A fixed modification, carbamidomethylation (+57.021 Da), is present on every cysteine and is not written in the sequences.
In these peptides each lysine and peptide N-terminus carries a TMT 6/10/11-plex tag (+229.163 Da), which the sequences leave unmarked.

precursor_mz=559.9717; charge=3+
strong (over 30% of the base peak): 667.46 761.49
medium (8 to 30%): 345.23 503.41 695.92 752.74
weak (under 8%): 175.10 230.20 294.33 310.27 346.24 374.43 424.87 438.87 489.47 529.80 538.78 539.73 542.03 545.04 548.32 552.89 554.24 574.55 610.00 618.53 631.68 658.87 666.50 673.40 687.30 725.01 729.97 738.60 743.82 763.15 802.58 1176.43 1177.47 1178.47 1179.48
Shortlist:
- KCEEVNDGLR (99%)
Calculated monoisotopic mass: 1676.8921 Da; Mass error: +0.7 ppm; Bonds covered: 7 of 9; From protein: Small ribosomal subunit protein mS47 (EHD3, P28817); Organism: Saccharomyces cerevisiae; Stretches of unproven order: K1-E3
Peak annotations:
m/z 345.23: y3
m/z 673.40: y6
m/z 802.58: y7
m/z 438.87: b3++
m/z 503.41: b4++
m/z 552.89: b5++
m/z 610.00: b6++
m/z 667.46: b7++
m/z 695.92: b8++
m/z 752.74: b9++
m/z 554.24: parent-H2O+++

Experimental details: The biological source of the sample is Saccharomyces cerevisiae. Conditions of this sample: run type: fraction series; method: TMT 2-plex, multinotch SPS-MS3, Orbitrap Fusion; fraction: fraction 15. Fragment masses are of low resolution, good to about 0.5 m/z.